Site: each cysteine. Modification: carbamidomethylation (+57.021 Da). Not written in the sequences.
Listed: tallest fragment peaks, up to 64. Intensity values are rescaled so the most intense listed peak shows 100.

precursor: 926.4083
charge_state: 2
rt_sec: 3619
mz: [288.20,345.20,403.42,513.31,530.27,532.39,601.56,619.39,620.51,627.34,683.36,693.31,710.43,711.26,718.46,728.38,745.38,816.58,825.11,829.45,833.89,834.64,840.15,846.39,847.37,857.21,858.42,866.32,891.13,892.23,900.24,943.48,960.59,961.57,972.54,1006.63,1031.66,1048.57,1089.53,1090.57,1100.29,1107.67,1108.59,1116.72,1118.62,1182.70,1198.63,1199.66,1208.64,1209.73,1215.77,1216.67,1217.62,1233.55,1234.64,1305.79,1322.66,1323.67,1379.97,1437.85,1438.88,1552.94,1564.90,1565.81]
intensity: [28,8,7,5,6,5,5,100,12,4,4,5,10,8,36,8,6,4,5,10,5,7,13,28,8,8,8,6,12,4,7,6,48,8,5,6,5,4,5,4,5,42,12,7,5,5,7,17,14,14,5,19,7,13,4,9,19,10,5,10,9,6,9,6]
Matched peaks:
288.20: y2 +LR
403.42: y3 +D
532.39: y4 +E
619.39: y5 +S
718.46: y6 +V
846.39: y7 +Q
960.59: y8 +N
1107.67: y9 +F
1208.64: y10 +T
1322.66: y11 +N
1437.85: y12 +D
833.89: y14 2+ +N[Deamidated]N
891.13: y15 2+ +N
530.27: b5
745.38: b7 +NT
1233.55: b11
829.45: y7-NH3
943.48: y8-NH3
1089.53: y9-H2O
710.43: y12-H2O 2+
513.31: b5-NH3
627.34: b6-NH3
728.38: b7-NH3
1216.67: b11-NH3
620.51: y5 13C
847.37: y7 13C
961.57: y8 13C
1108.59: y9 13C
1217.62: b11-NH3 13C
1234.64: b11 13C
1323.67: y11 13C
1438.88: y12 13C
Rank 1: ANN[Deamidated]NDNTFNQVSEDLR (prob. 45%); or ANNN[Deamidated]DNTFNQVSEDLR (prob. 35%); or AN[Deamidated]NNDNTFNQVSEDLR (prob. 10%)
Precursor neutral mass: 1850.802 Da

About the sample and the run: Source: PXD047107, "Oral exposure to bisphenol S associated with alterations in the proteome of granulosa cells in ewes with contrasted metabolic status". Material from Ovis aries was analysed. Recorded for this sample: strain: Ile-de-France; material: granulosa cells from preovulatory follicles; fraction: gel band 1. The protease here was trypsin. The measurements were made on LTQ Orbitrap Velos. MS2 resolution: low (0.5 m/z tolerance).